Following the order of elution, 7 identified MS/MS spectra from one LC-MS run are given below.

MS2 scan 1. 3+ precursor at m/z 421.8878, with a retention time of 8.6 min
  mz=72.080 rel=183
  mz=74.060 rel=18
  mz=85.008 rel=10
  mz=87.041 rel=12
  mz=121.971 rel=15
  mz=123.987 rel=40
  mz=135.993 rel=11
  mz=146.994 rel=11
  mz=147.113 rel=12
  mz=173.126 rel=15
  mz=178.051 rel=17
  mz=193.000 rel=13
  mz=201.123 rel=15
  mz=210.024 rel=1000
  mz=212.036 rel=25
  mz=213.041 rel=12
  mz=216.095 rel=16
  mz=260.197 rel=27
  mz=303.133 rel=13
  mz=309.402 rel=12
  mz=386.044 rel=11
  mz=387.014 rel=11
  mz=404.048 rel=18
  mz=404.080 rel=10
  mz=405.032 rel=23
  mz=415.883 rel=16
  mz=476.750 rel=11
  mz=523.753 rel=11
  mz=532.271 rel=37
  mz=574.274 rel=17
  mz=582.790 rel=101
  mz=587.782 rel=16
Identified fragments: {"147.11": "y1", "74.06": "y1 2+", "260.20": "y2", "532.27": "y9 2+", "582.79": "y10 2+", "201.12": "b2", "523.75": "y9-NH3 2+", "574.27": "y10-NH3 2+", "173.13": "a2", "415.88": "precursor-H2O 3+", "72.08": "imm V"}
Possible peptides:
- VTNSEDKTELK - highly likely
Share of listed intensity explained: 26%
Observed mass: 1262.642 Da
Order not shown by the fragments: N3-E9

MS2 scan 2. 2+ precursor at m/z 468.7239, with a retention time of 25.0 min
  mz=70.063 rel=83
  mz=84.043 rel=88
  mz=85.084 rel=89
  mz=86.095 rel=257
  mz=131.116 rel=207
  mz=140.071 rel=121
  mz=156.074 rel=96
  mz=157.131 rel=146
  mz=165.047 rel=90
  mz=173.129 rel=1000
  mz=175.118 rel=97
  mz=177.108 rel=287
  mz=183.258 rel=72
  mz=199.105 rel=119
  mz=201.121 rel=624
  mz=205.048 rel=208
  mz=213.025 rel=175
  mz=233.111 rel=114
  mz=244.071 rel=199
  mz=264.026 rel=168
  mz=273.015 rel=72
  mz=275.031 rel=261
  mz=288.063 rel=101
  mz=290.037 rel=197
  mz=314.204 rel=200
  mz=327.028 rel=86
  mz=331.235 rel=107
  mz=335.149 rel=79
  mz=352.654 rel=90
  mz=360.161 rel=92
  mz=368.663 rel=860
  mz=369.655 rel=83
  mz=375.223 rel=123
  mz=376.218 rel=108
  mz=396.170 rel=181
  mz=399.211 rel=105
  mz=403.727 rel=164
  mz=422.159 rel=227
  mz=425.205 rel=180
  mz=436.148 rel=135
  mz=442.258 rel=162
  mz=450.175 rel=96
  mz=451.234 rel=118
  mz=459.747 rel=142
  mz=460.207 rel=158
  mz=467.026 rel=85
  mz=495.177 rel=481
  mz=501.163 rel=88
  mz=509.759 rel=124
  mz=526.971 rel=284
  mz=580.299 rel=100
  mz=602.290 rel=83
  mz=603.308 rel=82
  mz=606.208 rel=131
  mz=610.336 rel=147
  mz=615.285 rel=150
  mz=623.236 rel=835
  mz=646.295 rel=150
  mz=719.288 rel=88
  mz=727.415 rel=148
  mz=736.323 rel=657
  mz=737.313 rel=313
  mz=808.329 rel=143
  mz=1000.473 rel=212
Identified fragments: {"175.12": "y1", "335.15": "y2", "495.18": "y3", "623.24": "y4", "736.32": "y5", "368.66": "y5 2+", "425.21": "y6 2+", "201.12": "b2", "314.20": "b3", "442.26": "b4", "602.29": "b5", "606.21": "y4-NH3", "719.29": "y5-NH3", "173.13": "a2", "460.21": "precursor-NH3 2+", "84.04": "imm Q-NH3", "86.10": "imm L/I"}
Possible peptides:
- SLLQC[Carbamidomethyl]C[Carbamidomethyl]R - almost certain
Share of listed intensity explained: 47%
Observed mass: 935.433 Da
Order not shown by the fragments: none

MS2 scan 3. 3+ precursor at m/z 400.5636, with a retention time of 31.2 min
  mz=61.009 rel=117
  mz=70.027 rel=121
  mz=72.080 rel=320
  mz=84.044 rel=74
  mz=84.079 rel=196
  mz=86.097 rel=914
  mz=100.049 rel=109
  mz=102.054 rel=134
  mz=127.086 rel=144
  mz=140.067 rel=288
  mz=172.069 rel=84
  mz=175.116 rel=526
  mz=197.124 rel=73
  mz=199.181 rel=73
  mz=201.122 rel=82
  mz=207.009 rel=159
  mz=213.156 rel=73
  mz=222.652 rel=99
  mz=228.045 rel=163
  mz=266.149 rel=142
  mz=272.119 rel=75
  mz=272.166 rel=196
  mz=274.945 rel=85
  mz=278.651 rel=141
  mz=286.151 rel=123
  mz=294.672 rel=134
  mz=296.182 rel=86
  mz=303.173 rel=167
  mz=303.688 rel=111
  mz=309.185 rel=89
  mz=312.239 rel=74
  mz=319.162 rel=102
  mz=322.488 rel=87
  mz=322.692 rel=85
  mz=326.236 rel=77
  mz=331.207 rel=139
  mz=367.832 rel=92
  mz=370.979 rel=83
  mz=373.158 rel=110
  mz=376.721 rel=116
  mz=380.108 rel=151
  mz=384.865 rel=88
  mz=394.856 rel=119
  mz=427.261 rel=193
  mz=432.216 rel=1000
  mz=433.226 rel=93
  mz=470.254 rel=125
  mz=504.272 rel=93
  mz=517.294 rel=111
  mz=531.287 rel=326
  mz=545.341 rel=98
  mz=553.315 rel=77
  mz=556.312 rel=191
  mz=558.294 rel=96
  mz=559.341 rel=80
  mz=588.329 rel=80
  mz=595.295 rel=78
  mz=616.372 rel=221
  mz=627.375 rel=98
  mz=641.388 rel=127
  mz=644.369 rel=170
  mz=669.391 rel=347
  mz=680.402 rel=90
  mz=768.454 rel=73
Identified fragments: {"175.12": "y1", "303.17": "y2", "432.22": "y3", "531.29": "y4", "266.15": "y4 2+", "644.37": "y5", "322.69": "y5 2+", "427.26": "b4", "556.31": "b5", "669.39": "b6", "768.45": "b7", "286.15": "y2-NH3", "504.27": "b9-H2O 2+", "72.08": "imm V", "84.04": "imm E-H2O", "84.08": "imm K-NH3", "86.10": "imm L/I", "102.05": "imm E"}
Possible peptides:
- KANIELVEQR - almost certain
Share of listed intensity explained: 50%
Observed mass: 1198.669 Da
Order not shown by the fragments: K1-I4

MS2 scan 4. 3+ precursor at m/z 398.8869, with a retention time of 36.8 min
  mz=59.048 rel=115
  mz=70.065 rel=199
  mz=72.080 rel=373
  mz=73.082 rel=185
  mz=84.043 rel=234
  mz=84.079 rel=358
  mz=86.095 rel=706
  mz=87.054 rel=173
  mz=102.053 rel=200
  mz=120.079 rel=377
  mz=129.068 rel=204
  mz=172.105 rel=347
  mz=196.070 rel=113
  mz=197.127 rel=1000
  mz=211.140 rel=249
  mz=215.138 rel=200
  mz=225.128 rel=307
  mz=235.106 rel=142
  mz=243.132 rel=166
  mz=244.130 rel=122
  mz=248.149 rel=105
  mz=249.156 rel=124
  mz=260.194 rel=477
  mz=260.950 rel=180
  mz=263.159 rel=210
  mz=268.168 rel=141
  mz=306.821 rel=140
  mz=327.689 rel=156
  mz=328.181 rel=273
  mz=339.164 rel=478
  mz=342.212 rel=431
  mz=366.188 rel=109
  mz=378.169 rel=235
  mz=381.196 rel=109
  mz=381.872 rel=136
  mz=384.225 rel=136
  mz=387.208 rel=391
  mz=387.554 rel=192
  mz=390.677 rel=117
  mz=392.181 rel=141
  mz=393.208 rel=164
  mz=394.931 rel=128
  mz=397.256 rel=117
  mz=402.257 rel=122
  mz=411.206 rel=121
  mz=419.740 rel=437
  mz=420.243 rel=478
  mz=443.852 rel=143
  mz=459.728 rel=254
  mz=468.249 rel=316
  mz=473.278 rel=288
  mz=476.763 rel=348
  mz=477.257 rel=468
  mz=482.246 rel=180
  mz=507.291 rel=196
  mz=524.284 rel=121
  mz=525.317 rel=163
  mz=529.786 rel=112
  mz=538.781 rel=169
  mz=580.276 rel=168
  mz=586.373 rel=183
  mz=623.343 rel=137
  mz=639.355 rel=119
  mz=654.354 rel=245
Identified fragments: {"260.19": "y2", "397.26": "y3", "525.32": "y4", "263.16": "y4 2+", "654.35": "y5", "384.23": "y6 2+", "419.74": "y7 2+", "476.76": "y8 2+", "243.13": "b2", "468.25": "y8-NH3 2+", "339.16": "b3-H2O", "459.73": "b8-NH3 2+", "215.14": "a2", "393.21": "precursor-NH3 3+", "84.04": "imm E-H2O", "84.08": "imm K-NH3", "86.10": "imm L/I", "87.05": "imm N"}
Possible peptides:
- EINALEQHIK - almost certain
Share of listed intensity explained: 34%
Observed mass: 1193.639 Da
Order not shown by the fragments: E1-I2, I9-K10

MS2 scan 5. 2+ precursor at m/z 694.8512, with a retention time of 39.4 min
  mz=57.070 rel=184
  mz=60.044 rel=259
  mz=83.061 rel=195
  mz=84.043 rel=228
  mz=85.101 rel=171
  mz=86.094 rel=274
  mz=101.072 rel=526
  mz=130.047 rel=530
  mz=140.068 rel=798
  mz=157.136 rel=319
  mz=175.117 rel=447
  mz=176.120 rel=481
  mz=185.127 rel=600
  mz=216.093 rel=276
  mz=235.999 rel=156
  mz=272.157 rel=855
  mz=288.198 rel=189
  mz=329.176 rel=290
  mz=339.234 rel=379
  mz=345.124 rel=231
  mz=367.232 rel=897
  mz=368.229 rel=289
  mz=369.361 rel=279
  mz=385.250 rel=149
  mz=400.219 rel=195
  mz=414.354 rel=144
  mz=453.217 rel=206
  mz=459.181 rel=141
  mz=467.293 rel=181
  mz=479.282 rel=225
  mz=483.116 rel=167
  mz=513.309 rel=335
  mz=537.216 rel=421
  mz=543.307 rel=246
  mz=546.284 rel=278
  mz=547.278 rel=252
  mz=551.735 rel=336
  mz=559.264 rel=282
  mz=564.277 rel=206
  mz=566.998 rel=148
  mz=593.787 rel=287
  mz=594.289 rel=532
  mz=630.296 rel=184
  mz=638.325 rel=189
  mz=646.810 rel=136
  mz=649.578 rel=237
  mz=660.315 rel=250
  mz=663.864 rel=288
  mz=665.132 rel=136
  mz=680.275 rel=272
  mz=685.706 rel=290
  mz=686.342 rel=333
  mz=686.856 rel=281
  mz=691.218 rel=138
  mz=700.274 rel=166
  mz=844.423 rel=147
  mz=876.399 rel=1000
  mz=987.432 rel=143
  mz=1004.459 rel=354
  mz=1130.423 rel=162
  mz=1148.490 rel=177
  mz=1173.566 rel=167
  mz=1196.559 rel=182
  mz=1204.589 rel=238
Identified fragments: {"175.12": "y1", "288.20": "y2", "546.28": "y4", "660.32": "y5", "876.40": "y7", "1004.46": "y8", "559.26": "y9 2+", "1204.59": "y10", "638.33": "y11 2+", "185.13": "b2", "272.16": "b3", "385.25": "b4", "513.31": "b5", "400.22": "y3-NH3", "987.43": "y8-NH3", "593.79": "y10-H2O 2+", "594.29": "y10-NH3 2+", "367.23": "b4-H2O", "1196.56": "b11-H2O", "157.14": "a2", "686.34": "precursor-NH3 2+", "459.18": "int(QSEN)", "60.04": "imm S", "84.04": "imm E-H2O", "86.09": "imm L/I"}
Possible peptides:
- LASLQSENEELR - almost certain
Share of listed intensity explained: 47%
Observed mass: 1387.688 Da
Order not shown by the fragments: S6-E7

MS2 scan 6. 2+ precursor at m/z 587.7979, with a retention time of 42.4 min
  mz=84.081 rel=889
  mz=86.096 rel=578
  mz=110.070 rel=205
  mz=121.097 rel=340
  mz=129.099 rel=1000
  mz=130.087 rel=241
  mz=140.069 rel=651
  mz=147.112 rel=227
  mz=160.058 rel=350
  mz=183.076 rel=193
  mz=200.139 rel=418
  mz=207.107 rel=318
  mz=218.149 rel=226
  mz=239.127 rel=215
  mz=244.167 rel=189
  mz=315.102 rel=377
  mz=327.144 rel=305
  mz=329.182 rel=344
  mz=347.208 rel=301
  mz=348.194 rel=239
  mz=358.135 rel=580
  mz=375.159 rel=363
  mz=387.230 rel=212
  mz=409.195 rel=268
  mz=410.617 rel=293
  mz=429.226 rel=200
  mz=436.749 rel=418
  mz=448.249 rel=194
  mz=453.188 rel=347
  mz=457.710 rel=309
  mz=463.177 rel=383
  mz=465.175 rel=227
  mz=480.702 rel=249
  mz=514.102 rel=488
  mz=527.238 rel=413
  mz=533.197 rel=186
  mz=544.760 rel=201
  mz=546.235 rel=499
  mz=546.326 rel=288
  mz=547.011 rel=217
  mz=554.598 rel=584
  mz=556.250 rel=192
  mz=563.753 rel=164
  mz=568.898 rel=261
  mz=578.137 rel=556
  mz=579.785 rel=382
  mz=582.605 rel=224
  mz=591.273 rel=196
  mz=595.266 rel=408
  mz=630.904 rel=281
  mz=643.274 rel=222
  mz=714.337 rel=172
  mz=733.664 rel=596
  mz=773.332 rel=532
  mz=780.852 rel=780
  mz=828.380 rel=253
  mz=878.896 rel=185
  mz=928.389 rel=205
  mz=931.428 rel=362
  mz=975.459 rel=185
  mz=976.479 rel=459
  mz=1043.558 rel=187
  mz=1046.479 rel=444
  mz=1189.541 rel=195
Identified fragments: {"147.11": "y1", "244.17": "y2", "828.38": "y7", "975.46": "y8", "1046.48": "y9", "200.14": "b2", "347.21": "b3", "591.27": "b5", "931.43": "b8", "130.09": "y1-NH3", "457.71": "b8-NH3 2+", "84.08": "imm K-NH3"}
Possible peptides:
- KAFDEGPWPK - highly likely
Share of listed intensity explained: 18%
Observed mass: 1173.581 Da
Order not shown by the fragments: D4-E5, G6-W8

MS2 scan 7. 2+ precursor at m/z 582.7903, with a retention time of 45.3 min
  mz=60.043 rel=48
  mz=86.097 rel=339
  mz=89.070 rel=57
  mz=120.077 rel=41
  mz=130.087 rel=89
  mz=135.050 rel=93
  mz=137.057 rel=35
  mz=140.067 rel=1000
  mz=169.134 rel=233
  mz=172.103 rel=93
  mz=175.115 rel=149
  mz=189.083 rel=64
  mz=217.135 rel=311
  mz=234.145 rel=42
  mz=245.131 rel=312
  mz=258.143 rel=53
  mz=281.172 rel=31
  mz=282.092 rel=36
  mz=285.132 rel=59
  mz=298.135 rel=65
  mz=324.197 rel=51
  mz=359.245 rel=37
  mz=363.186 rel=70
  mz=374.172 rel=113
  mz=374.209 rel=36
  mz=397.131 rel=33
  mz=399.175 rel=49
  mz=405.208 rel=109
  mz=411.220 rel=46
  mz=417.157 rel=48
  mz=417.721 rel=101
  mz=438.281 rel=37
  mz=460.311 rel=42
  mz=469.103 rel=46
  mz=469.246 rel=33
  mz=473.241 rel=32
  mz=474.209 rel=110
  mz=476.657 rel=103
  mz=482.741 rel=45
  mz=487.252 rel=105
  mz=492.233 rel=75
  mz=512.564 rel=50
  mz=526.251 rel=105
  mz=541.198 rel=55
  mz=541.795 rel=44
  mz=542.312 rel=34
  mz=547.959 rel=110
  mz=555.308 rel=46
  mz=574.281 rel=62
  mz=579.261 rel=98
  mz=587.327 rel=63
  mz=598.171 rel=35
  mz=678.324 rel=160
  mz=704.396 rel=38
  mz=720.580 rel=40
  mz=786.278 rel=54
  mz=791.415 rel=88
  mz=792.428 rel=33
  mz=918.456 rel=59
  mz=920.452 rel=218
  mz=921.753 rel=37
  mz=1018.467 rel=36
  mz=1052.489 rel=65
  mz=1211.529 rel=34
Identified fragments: {"363.19": "y3", "492.23": "y4", "579.26": "y5", "678.32": "y6", "791.42": "y7", "920.45": "y8", "526.25": "y9 2+", "245.13": "b2", "374.17": "b3", "487.25": "b4", "1018.47": "b9", "130.09": "y1-NH3", "258.14": "y2-H2O", "469.25": "b4-H2O", "217.14": "a2", "574.28": "precursor-NH3 2+", "473.24": "int(MELV)", "86.10": "imm L/I"}
Possible peptides:
- LMELVSESEK - highly likely
Share of listed intensity explained: 38%
Observed mass: 1163.566 Da
Order not shown by the fragments: S8-E9

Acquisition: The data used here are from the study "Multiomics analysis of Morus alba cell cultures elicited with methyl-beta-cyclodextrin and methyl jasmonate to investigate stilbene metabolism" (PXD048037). Material from Morus alba was analysed. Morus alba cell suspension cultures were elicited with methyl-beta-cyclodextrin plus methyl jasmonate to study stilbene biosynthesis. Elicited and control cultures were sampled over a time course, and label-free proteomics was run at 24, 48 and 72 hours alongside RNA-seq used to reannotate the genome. The sample: material: suspension culture cells; extract: total protein, phenol extraction, tryptic digest. The protease here was trypsin. Measured on 6550 iFunnel Q-TOF LC/MS (CID).